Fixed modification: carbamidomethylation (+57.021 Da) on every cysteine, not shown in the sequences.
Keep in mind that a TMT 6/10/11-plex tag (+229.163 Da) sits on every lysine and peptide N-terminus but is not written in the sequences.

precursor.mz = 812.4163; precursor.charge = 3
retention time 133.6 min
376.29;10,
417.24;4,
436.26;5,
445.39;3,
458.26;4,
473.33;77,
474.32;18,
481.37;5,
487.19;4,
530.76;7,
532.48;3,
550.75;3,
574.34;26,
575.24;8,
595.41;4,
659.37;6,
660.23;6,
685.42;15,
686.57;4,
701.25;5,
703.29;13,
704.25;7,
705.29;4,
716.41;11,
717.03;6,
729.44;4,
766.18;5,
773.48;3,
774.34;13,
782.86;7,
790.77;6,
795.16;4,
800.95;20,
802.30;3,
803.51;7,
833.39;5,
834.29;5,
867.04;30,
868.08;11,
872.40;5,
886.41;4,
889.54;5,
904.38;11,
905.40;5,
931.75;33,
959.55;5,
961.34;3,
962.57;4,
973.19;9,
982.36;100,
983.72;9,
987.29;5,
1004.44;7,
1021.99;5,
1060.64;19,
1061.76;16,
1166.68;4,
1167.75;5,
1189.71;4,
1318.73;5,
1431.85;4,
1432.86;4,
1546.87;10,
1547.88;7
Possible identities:
1) MACLQAGVEELDWETPK: 0.99
Modifications: only the fixed ones
Monoisotopic mass: 2434.2278 Da
Backbone bonds with an ion: 12 of 16
Protein's organism: Paratrimastix pyriformis
What each peak is:
376.29;10 (y(1)),
417.24;4 (?),
436.26;5 (?),
445.39;3 (y(5) 2+),
458.26;4 (?),
473.33;77 (y(2)),
474.32;18 (y(2) 13C),
481.37;5 (?),
487.19;4 (?),
530.76;7 (b(8) 2+),
532.48;3 (?),
550.75;3 (?),
574.34;26 (y(3)),
575.24;8 (y(3) 13C),
595.41;4 (b(9) 2+),
659.37;6 (?),
660.23;6 (?),
685.42;15 (y(4)-H2O),
686.57;4 (y(4)-H2O 13C),
701.25;5 (?),
703.29;13 (y(4)),
704.25;7 (y(4) 13C),
705.29;4 (?),
716.41;11 (b(11) 2+),
717.03;6 (?),
729.44;4 (?),
766.18;5 (?),
773.48;3 (?),
774.34;13 (b(12) 2+),
782.86;7 (?),
790.77;6 (?),
795.16;4 (?),
800.95;20 (?),
802.30;3 (?),
803.51;7 (?),
833.39;5 (b(5)),
834.29;5 (?),
867.04;30 (b(13) 2+),
868.08;11 (?),
872.40;5 (?),
886.41;4 (b(6)-H2O),
889.54;5 (y(5)),
904.38;11 (b(6)),
905.40;5 (b(6) 13C),
931.75;33 (b(14) 2+),
959.55;5 (?),
961.34;3 (b(7)),
962.57;4 (?),
973.19;9 (b(15)-H2O 2+),
982.36;100 (b(15) 2+),
983.72;9 (?),
987.29;5 (?),
1004.44;7 (y(6)),
1021.99;5 (?),
1060.64;19 (b(8)),
1061.76;16 (b(8) 13C),
1166.68;4 (?),
1167.75;5 (?),
1189.71;4 (b(9)),
1318.73;5 (b(10)),
1431.85;4 (b(11)),
1432.86;4 (b(11) 13C),
1546.87;10 (b(12)),
1547.88;7 (b(12) 13C)

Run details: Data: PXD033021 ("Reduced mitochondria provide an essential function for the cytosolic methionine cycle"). The sample material stems from Paratrimastix pyriformis. Recorded for this sample: material: cells; tmt channels: differential centrifugation subcellular fractions (LOPIT). Digestion was done with trypsin. Instrument: Orbitrap Fusion (fragmentation by CID). Fragment tolerance: 0.5 m/z.